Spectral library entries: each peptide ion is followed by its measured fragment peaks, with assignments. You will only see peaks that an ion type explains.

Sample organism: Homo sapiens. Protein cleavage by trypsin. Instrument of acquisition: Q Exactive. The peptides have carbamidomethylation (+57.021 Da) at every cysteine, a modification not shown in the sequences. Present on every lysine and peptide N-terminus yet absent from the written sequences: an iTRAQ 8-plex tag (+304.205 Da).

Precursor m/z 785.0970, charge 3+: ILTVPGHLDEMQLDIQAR
pic 1331.67 / 9 = y11
pic 1218.58 / 17 = y10
pic 1103.55 / 10 = y9
pic 974.51 / 11 = y8
pic 885.57 / 14 = b6
pic 843.47 / 10 = y7
pic 819.95 / 6 = b12 2+
pic 731.49 / 22 = b4
pic 715.41 / 9 = y6
pic 713.49 / 13 = b4-H2O
pic 690.40 / 6 = b10 2+
pic 632.43 / 21 = b3
pic 625.87 / 7 = b9 2+
pic 614.42 / 26 = b3-H2O
pic 602.33 / 10 = y5
pic 531.38 / 19 = b2
pic 520.25 / 12 = int. PGHLD
pic 511.82 / 8 = b7 2+
pic 487.30 / 35 = y4
pic 418.29 / 47 = b1
pic 390.30 / 8 = a1
pic 374.22 / 6 = y3
pic 366.18 / 6 = int. HLD
pic 357.18 / 9 = int. QLD
pic 292.14 / 13 = int. PGH
pic 175.12 / 18 = y1
pic 110.07 / 100 = imm H
pic 101.07 / 6 = imm Q
P(correct): 99%

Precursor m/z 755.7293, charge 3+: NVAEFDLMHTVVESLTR
pic 1224.62 / 6 = b8
pic 1093.58 / 13 = b7
pic 1041.57 / 10 = y9
pic 1024.56 / 5 = y9-H2O M+1
pic 1023.56 / 5 = y9-H2O
pic 980.49 / 22 = b6
pic 904.51 / 23 = y8
pic 803.46 / 14 = y7
pic 718.40 / 13 = b4
pic 704.39 / 13 = y6
pic 605.32 / 5 = y5
pic 589.36 / 10 = b3
pic 521.29 / 4 = y9 2+
pic 518.32 / 11 = b2
pic 512.28 / 9 = y9-H2O 2+
pic 490.33 / 4 = a2
pic 476.28 / 10 = y4
pic 419.25 / 14 = b1
pic 305.21 / 14 = tag ion
pic 175.12 / 15 = y1
pic 158.09 / 5 = y1-NH3
pic 110.07 / 100 = imm H
pic 104.05 / 13 = imm M
pic 102.06 / 9 = imm E
P(correct): 99%

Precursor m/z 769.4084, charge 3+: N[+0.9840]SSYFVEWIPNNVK
pic 1132.54 / 23 = b7
pic 1003.50 / 9 = b6
pic 904.43 / 21 = b5
pic 875.52 / 32 = y5
pic 858.50 / 4 = y5-NH3
pic 778.47 / 5 = y4
pic 757.36 / 14 = b4
pic 739.35 / 3 = b4-H2O
pic 664.43 / 7 = y3
pic 594.30 / 3 = b3
pic 550.38 / 9 = y2
pic 451.31 / 52 = y1
pic 438.27 / 7 = y5 2+
pic 425.22 / 4 = int. PNNV
pic 420.24 / 27 = b1
pic 397.22 / 3 = int. WIP
pic 326.15 / 10 = int. PNN
pic 305.21 / 19 = tag ion
pic 159.09 / 100 = imm W
pic 136.08 / 15 = imm Y
pic 102.06 / 6 = imm E
P(correct): 99%

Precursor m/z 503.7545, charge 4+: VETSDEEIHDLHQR
pic 918.49 / 5 = y7
pic 805.40 / 13 = y6
pic 668.34 / 14 = y5
pic 616.36 / 3 = b3-H2O
pic 553.32 / 17 = y4
pic 533.32 / 11 = b2
pic 515.26 / 3 = y8-H2O 2+
pic 461.15 / 2 = int. SDEE
pic 440.23 / 4 = y3
pic 404.28 / 25 = b1
pic 403.21 / 9 = y6 2+
pic 376.28 / 3 = a1
pic 374.12 / 3 = int. DEE
pic 366.18 / 2 = int. IHD
pic 332.11 / 3 = int. SDE
pic 303.17 / 4 = y2
pic 286.15 / 3 = y2-NH3
pic 175.12 / 26 = y1
pic 158.09 / 3 = y1-NH3
pic 112.09 / 6 = imm R-NH3
pic 110.07 / 100 = imm H
pic 102.06 / 18 = imm E
pic 101.07 / 3 = imm Q
P(correct): 99%

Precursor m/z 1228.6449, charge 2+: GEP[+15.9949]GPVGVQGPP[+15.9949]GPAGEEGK
pic 1965.99 / 5 = y18
pic 1599.80 / 6 = y14
pic 1443.72 / 2 = y12
pic 1426.72 / 8 = y12-NH3
pic 1425.71 / 5 = y12-H2O
pic 1315.68 / 24 = y11
pic 1295.67 / 2 = b11
pic 1258.65 / 30 = y10
pic 1240.66 / 2 = y10-H2O
pic 1198.63 / 16 = b10
pic 1161.60 / 17 = y9
pic 1141.61 / 20 = b9
pic 1113.61 / 2 = a9
pic 1048.56 / 11 = y8
pic 1013.56 / 21 = b8
pic 991.54 / 11 = y7
pic 985.56 / 16 = a8
pic 983.50 / 4 = y18 2+
pic 914.49 / 23 = b7
pic 857.47 / 21 = b6
pic 829.47 / 17 = a6
pic 823.44 / 14 = y5
pic 766.42 / 4 = y4
pic 758.39 / 4 = b5
pic 730.40 / 2 = a5
pic 661.34 / 19 = b4
pic 637.38 / 12 = y3
pic 629.83 / 5 = y10 2+
pic 619.36 / 2 = y3-H2O
pic 604.33 / 4 = b3
pic 525.23 / 2 = int. P[+15.9949]GPAGE
pic 508.34 / 26 = y2
pic 493.24 / 2 = int. PP[+15.9949]GPAG
pic 491.27 / 100 = b2
pic 463.28 / 43 = a2
pic 451.32 / 13 = y1
pic 424.22 / 8 = int. P[+15.9949]GPVG
pic 367.20 / 8 = int. P[+15.9949]GPV
pic 362.23 / 52 = b1
pic 339.17 / 2 = int. P[+15.9949]GPA
pic 268.13 / 7 = int. P[+15.9949]GP
pic 254.15 / 4 = int. GPV
pic 171.08 / 7 = int. P[+15.9949]G
pic 155.08 / 5 = int. GP
pic 143.08 / 2 = int. P[+15.9949]G-CO
pic 127.09 / 5 = int. GP-CO
P(correct): 90%